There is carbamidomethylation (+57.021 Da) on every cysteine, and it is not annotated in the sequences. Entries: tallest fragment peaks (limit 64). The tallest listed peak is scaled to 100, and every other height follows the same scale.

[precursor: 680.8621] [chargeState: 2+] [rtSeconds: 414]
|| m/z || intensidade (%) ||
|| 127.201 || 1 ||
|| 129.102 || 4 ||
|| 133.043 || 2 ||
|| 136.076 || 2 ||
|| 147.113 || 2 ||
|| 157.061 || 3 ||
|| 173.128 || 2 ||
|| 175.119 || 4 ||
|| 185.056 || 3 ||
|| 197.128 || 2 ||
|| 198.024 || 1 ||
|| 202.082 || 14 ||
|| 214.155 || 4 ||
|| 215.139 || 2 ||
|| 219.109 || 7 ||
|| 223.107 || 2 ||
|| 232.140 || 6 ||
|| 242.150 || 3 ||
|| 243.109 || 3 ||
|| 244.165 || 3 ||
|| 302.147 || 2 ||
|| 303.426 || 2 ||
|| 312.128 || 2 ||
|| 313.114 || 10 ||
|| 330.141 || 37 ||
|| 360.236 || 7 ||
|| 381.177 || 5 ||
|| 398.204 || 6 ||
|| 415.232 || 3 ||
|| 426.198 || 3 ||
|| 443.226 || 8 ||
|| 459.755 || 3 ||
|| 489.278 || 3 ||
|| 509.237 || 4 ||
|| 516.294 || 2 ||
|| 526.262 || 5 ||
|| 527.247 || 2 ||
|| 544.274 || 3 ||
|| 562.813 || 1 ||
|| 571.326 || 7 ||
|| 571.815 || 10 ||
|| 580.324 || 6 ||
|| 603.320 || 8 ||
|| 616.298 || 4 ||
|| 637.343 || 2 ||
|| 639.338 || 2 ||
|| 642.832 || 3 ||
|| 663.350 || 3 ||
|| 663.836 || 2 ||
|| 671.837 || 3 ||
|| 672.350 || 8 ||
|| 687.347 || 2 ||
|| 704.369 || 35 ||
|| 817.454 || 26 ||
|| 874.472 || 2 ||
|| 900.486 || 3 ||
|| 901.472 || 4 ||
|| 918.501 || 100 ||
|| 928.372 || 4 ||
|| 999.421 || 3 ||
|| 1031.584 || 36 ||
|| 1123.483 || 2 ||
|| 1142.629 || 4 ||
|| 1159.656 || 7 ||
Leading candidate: SNQITITNEKGR [99%]
Molecular formula: C55H97N19O21; Precursor mass error: -0.7 ppm; Matched intensity: 82%; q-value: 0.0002; Observed mass: 1359.710 Da
Peak labels:
| m/z | ion |
|---|---|
| 175.12 | y1 |
| 185.06 | b2-NH3 |
| 197.13 | int IT-H2O |
| 202.08 | b2 |
| 214.16 | int QI-CO |
| 215.14 | int IT |
| 232.14 | y2 |
| 242.15 | int QI |
| 243.11 | int NQ |
| 302.15 | a3 |
| 312.13 | b3-H2O |
| 313.11 | b3-NH3 |
| 330.14 | b3 |
| 360.24 | y3 |
| 415.23 | a4 |
| 426.20 | b4-NH3 |
| 443.23 | b4 |
| 459.76 | y8++ |
| 489.28 | y4 |
| 516.29 | y9++ |
| 526.26 | b5-H2O |
| 527.25 | b5-NH3 |
| 544.27 | b5 |
| 571.33 | y10-H2O++ |
| 571.82 | y10-NH3++ |
| 580.32 | y10++ |
| 603.32 | y5 |
| 637.34 | y11++ |
| 672.35 | parent-NH3++ |
| 687.35 | y6-NH3 |
| 704.37 | y6 |
| 817.45 | y7 |
| 900.49 | y8-H2O |
| 901.47 | y8-NH3 |
| 918.50 | y8 |
| 1031.58 | y9 |

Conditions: Protease: trypsin. Tandem mass spectra were obtained by HCD.